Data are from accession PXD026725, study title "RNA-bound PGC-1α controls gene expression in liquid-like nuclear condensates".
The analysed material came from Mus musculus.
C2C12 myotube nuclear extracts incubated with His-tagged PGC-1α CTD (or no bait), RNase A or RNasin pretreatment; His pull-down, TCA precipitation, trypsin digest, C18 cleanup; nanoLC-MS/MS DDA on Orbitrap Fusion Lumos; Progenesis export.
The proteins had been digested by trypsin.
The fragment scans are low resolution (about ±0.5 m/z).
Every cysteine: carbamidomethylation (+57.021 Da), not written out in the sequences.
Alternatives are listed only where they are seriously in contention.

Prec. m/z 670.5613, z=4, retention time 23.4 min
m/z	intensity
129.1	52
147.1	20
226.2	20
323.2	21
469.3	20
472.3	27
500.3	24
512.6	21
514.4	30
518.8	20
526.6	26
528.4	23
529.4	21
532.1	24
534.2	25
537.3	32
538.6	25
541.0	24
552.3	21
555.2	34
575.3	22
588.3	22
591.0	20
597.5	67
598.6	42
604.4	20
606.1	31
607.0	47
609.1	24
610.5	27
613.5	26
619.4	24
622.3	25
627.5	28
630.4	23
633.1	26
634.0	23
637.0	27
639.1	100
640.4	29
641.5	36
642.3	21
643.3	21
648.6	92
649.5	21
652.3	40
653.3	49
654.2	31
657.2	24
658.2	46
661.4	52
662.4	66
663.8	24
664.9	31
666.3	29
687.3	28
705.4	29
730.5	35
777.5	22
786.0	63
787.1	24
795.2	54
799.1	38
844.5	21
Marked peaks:
  147.1 y_1+
  500.3 y_4+
  597.5 y_5+
  609.1 y_11++
  730.5 y_13++
  795.2 y_14++
  844.5 y_15++
  705.4 b_7+
  129.1 y_1-H2O+
  226.2 b_2-H2O+
  630.4 b_6-H2O+
  687.3 b_7-H2O+
  666.3 p-H2O++++
ID: QDTSSEGVSTVEDQNDSDSTPPKKK
Estimated confidence: probable
Formula: C107H175N31O49; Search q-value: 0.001; Protein's organism: Mus musculus; Observed mass: 2678.216 Da; Stretches of unproven order: Q1-G7, V8-T10, D13-Q14, N15-T20, P22-K24